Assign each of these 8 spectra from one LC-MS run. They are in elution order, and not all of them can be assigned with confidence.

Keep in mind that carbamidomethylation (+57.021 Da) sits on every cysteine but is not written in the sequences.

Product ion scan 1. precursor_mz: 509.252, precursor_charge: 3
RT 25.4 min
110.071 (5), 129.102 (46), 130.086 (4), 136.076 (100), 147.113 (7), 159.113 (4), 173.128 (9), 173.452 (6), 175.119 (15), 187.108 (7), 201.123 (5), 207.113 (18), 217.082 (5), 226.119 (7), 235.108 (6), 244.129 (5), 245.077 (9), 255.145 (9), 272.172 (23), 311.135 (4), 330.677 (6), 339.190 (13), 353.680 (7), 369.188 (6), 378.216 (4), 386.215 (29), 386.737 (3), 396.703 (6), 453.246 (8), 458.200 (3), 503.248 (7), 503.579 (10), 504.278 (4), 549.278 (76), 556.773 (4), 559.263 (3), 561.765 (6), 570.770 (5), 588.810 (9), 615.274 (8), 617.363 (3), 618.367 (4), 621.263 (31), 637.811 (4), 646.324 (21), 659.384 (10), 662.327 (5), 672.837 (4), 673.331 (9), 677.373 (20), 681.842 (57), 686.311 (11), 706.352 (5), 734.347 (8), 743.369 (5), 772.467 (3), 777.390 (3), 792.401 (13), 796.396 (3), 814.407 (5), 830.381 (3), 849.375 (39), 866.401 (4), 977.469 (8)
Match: YADRDIDKYNPR
ID confidence: 99%
Elemental formula: C66H100N20O22; Calculated mass: 1524.7321 Da; Protein match: 4-hydroxybenzoate polyprenyltransferase (ubiA, A0AA86AKY5)
Labelled peaks: 136.076: immonium Y, 175.119: y1, 207.113: a2, 235.108: b2, 244.129: internal-DK, 255.145: y2-NH3, 272.172: y2, 311.135: b5++, 330.677: y5-NH3++, 339.190: y5++, 369.188: y3-NH3, 386.215: y3, 396.703: y6++, 453.246: y7++, 458.200: internal-ADRD, 503.248: precursor-H2O+++, 503.579: precursor-NH3+++, 549.278: y4, 561.765: b9-H2O++, 570.770: b9++, 588.810: y9++, 621.263: b5, 637.811: y10-NH3++, 646.324: y10++, 672.837: y11-H2O++, 673.331: y11-NH3++, 677.373: y5, 681.842: y11++, 706.352: a6, 734.347: b6, 792.401: y6, 849.375: b7, 977.469: b8

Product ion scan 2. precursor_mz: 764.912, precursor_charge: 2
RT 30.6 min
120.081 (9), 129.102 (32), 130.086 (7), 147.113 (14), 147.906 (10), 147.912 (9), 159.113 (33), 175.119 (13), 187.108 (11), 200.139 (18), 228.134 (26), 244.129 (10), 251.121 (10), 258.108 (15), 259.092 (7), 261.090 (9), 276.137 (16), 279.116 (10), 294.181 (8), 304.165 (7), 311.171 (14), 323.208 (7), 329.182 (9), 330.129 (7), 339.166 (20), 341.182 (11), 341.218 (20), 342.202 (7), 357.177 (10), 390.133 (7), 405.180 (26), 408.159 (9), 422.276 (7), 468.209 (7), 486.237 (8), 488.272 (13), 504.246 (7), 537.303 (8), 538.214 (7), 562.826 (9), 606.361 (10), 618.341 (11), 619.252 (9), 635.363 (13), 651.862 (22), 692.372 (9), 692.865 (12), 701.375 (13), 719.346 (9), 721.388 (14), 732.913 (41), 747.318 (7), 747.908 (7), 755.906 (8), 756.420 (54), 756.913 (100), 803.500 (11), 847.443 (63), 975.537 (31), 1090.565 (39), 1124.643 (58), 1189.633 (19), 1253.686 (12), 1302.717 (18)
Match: M(ox)KEPSHTIITISR
ID confidence: 90%
Elemental formula: C65H113N19O21S; Calculated mass: 1527.8079 Da; Protein match: Cytidylate kinase (SMUL_2745, A0AA86APF5)
Labelled peaks: 175.119: y1, 276.137: b2, 341.182: b3-CH4SO, 405.180: b3, 562.826: y10++, 618.341: y11-H2O++, 732.913: precursor-CH4SO++, 755.906: precursor-H2O++, 803.500: y7, 1124.643: y10, 1253.686: y11

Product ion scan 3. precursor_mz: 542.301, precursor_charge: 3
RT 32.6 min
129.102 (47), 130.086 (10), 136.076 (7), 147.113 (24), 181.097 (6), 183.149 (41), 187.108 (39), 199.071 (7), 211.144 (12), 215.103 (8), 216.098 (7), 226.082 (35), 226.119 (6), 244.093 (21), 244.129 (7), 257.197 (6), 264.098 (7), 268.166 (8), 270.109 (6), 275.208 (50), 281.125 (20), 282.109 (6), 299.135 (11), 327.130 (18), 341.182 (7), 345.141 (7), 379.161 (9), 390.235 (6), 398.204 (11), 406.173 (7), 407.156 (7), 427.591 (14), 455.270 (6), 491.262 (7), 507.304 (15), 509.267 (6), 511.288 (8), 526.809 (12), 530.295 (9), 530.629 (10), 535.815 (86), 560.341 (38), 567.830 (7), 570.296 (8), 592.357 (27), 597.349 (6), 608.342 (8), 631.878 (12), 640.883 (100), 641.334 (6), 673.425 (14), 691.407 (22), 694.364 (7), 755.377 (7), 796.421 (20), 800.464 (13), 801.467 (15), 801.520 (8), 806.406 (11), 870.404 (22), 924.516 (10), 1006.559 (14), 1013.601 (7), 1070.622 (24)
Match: ENTPIGPDKIGLDKK
ID confidence: 99%
Elemental formula: C71H121N19O24; Calculated mass: 1623.8832 Da; Protein match: RNA helicase (SMUL_2938, A0AA86APR5)
Labelled peaks: 129.102: y1-H2O, 130.086: y1-NH3, 147.113: y1, 183.149: internal-PI-CO, 187.108: y3-NH3++, 211.144: internal-PI, 216.098: a2, 226.082: b2-H2O, 244.093: b2, 244.129: internal-DK, 257.197: y2-H2O, 268.166: internal-PIG, 270.109: internal-GPD, 275.208: y2, 327.130: b3-H2O, 341.182: internal-PDK, 345.141: b3, 390.235: y3, 398.204: internal-GPDK, 427.591: y12+++, 507.304: y9++, 511.288: internal-PDKIG, 526.809: y10-H2O++, 535.815: y10++, 560.341: y5, 592.357: y11++, 608.342: internal-PIGPDK, 631.878: y12-H2O++, 640.883: y12++, 673.425: y6, 691.407: y13++, 801.520: y7, 1013.601: y9, 1070.622: y10
Likely interfering peptide: DVDNAYM(ox)IK, charge 2, m/z 542.75; its peaks: 215.103: b2, 570.296: y4, 641.334: y5, 755.377: y6, 870.404: y7

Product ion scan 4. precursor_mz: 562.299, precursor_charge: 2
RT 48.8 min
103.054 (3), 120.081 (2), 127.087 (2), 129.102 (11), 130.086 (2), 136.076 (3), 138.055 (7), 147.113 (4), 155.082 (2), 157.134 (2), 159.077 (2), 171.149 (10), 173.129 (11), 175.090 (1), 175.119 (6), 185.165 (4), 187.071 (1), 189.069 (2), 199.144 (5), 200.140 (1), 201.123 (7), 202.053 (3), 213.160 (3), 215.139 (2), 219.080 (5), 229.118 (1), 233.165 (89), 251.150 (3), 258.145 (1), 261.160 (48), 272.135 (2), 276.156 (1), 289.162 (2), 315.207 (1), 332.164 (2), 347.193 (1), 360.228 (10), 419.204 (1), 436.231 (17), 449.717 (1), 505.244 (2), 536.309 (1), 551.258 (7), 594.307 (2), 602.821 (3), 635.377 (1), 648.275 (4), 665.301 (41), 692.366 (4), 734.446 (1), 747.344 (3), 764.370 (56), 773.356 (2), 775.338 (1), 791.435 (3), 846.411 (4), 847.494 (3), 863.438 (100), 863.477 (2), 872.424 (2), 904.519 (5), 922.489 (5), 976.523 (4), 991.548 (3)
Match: FIVVNDFNR
ID confidence: 99%
Elemental formula: C52H78N14O14; Calculated mass: 1122.5822 Da; Protein match: RNA-binding domain-containing protein (SMUL_1975, A0AA86E035)
Labelled peaks: 120.081: immonium F, 171.149: internal-VV-CO, 175.119: y1, 185.165: internal-IV-CO, 199.144: internal-VV, 213.160: internal-IV, 233.165: a2, 261.160: b2, 272.135: y2-NH3, 289.162: y2, 360.228: b3, 419.204: y3-NH3, 436.231: y3, 551.258: y4, 648.275: y5-NH3, 665.301: y5, 747.344: y6-NH3, 764.370: y6, 846.411: y7-NH3, 863.438: y7, 976.523: y8

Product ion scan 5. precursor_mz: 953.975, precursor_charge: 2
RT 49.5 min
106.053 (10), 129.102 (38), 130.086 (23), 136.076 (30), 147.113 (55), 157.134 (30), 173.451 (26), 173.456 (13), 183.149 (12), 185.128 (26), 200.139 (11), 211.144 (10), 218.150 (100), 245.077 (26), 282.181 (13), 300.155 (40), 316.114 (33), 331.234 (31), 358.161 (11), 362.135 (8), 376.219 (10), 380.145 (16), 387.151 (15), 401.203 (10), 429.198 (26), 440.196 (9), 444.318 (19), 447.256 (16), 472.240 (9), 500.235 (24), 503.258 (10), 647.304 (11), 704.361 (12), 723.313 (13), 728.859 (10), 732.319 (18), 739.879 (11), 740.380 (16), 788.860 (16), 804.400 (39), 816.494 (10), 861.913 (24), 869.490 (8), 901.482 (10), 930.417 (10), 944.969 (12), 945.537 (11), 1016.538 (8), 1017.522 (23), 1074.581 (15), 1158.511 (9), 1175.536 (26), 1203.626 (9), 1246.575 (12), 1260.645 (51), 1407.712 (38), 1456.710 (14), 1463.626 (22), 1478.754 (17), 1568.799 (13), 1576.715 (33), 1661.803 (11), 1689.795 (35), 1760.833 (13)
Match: ALDEAFGEEERSELIAK
ID confidence: 99%
Elemental formula: C82H131N21O31; Calculated mass: 1905.9320 Da; Protein match: Invasion antigen CiaB (SMUL_2578, A0AA86AP38)
Labelled peaks: 129.102: y1-H2O, 130.086: y1-NH3, 147.113: y1, 157.134: a2, 185.128: b2, 200.139: y2-H2O, 218.150: y2, 245.077: internal-DE, 300.155: b3, 316.114: internal-DEA, 331.234: y3, 358.161: internal-LDE, 401.203: a4, 429.198: b4, 444.318: y4, 472.240: a5, 500.235: b5, 647.304: b6, 704.361: y12++, 723.313: b13-H2O++, 732.319: b13++, 739.879: y13++, 740.380: y13++ M+1, 788.860: b14++, 804.400: y14++, 816.494: y7, 861.913: y15++, 944.969: precursor-H2O++, 945.537: y8, 1074.581: y9, 1203.626: y10, 1260.645: y11, 1407.712: y12, 1463.626: b13, 1478.754: y13, 1576.715: b14, 1661.803: a15, 1689.795: b15, 1760.833: b16

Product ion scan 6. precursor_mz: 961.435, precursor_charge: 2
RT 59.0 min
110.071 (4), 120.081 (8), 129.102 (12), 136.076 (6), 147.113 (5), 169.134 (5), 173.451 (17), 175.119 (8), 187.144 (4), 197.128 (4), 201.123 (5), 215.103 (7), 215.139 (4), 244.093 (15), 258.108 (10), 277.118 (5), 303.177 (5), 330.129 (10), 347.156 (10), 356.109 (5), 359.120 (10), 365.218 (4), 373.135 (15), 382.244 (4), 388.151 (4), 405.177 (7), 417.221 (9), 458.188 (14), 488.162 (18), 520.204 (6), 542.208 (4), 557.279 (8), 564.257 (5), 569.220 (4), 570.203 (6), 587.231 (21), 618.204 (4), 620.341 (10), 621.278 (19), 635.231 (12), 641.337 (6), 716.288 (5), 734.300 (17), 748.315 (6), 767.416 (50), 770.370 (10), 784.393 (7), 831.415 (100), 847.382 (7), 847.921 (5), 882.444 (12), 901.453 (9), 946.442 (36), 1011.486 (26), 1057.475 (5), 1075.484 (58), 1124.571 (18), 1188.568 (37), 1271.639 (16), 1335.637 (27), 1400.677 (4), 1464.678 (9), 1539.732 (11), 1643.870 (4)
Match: VDDQEFIEDPLGM(ox)NGAR
ID confidence: 99%
Elemental formula: C80H124N22O31S; Calculated mass: 1920.8524 Da
Labelled peaks: 120.081: immonium F, 175.119: y1, 215.103: b2, 244.093: internal-DQ, 258.108: internal-QE, 277.118: internal-EF, 303.177: y3, 330.129: b3, 359.120: internal-DDQ, 373.135: internal-DQE, 405.177: internal-QEF, 417.221: y4, 458.188: b4, 488.162: internal-DDQE, 520.204: internal-DQEF, 557.279: y6-CH4SO, 564.257: y5, 569.220: b5-H2O, 570.203: b5-NH3, 587.231: b5, 621.278: y6, 716.288: b6-H2O, 734.300: b6, 767.416: y8-CH4SO, 831.415: y8, 847.382: b7, 882.444: y9-CH4SO, 946.442: y9, 1011.486: y10-CH4SO, 1057.475: y10-H2O, 1075.484: y10, 1124.571: y11-CH4SO, 1188.568: y11, 1271.639: y12-CH4SO, 1335.637: y12, 1400.677: y13-CH4SO, 1464.678: y13

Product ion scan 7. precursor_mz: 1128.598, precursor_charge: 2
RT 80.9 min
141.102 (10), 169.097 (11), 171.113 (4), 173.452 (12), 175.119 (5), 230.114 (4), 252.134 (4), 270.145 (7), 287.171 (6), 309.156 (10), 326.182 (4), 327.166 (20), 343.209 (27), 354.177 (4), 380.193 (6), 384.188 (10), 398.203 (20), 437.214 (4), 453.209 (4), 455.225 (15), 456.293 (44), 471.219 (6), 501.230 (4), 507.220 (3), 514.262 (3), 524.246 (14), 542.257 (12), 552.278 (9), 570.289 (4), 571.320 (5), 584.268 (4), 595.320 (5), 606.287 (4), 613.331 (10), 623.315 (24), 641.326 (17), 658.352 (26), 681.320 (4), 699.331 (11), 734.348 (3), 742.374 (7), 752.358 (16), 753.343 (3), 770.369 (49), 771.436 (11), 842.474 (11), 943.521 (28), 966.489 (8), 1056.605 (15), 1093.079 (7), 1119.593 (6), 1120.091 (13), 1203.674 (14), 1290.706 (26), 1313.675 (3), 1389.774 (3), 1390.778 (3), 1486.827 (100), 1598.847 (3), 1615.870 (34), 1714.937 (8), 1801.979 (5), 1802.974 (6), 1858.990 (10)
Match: APTQGSVEPVSFITAISDLPAR
ID confidence: 99%
Elemental formula: C100H162N26O33; Calculated mass: 2255.1798 Da; Protein match: Fibronectin domain-containing lipoprotein (SMUL_0845, A0AA86AM29)
Labelled peaks: 141.102: a2, 169.097: b2, 175.119: y1, 230.114: internal-TQ, 252.134: b3-H2O, 270.145: b3, 309.156: internal-PTQ-H2O, 326.182: y3-NH3, 327.166: internal-PTQ, 343.209: y3, 380.193: b4-H2O, 384.188: internal-PTQG, 398.203: b4, 437.214: b5-H2O, 455.225: b5, 456.293: y4, 471.219: internal-PTQGS, 514.262: a6, 524.246: b6-H2O, 542.257: b6, 570.289: internal-PTQGSV, 571.320: y5, 613.331: a7, 623.315: b7-H2O, 641.326: b7, 658.352: y6, 742.374: a8, 752.358: b8-H2O, 753.343: b8-NH3, 770.369: b8, 771.436: y7, 842.474: y8, 943.521: y9, 966.489: b10, 1056.605: y10, 1093.079: y21++, 1119.593: precursor-H2O++, 1120.091: precursor-NH3++, 1203.674: y11, 1290.706: y12, 1313.675: b13, 1389.774: y13, 1390.778: y13 M+1, 1486.827: y14, 1598.847: b16, 1615.870: y15, 1714.937: y16, 1801.979: y17, 1802.974: y17 M+1, 1858.990: y18

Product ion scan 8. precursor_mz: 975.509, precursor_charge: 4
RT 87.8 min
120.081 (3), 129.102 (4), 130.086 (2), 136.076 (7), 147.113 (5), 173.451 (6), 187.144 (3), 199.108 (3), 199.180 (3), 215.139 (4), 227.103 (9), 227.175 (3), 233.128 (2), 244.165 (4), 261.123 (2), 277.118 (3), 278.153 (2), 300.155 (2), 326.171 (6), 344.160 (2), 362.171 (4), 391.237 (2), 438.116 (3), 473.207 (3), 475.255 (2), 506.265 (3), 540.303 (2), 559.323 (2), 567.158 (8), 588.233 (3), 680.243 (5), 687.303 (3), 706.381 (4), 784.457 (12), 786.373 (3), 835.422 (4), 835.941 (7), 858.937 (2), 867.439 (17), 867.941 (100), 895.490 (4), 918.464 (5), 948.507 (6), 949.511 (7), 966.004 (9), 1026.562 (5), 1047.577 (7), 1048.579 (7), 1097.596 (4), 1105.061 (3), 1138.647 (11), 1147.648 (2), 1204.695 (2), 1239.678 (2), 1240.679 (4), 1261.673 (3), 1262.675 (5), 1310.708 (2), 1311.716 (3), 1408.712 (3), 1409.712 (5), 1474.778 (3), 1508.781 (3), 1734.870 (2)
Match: ILANFPENLTAEQKVNDDLTYLGELANQPEANIIK
ID confidence: 60%
Labelled peaks: 120.081: immonium F, 129.102: y1-H2O, 130.086: y1-NH3, 136.076: immonium Y, 147.113: y1, 187.144: y3++, 199.180: a2, 227.175: b2, 244.165: y4++, 559.323: b5, 784.457: y7, 895.490: y8-NH3, 1026.562: y9, 1097.596: y10, 1105.061: b20-H2O++

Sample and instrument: Species listed for the study: Sulfurospirillum multivorans and Sulfurospirillum cavolei NBRC 109482. Proteomics of Sulfurospirillum multivorans and Sulfurospirillum cavolei to study fermentative hydrogen production. Cells were grown on pyruvate alone (fermentation) or pyruvate with fumarate as electron acceptor (respiration), and their proteomes were compared to identify the hydrogenase and enzymes involved in fermentation. Cells lysed by bead mill; crude extract run briefly into SDS gel, band excised, reduced, alkylated, trypsin digested, ZipTip desalted; nano-LC C18 90 min gradient, Orbitrap Fusion DDA with HCD. Sample conditions: material: cells; extract: crude extract, short SDS gel cleanup. The protein sample was treated with trypsin for digestion. Instrument = Orbitrap Fusion; fragmentation = HCD.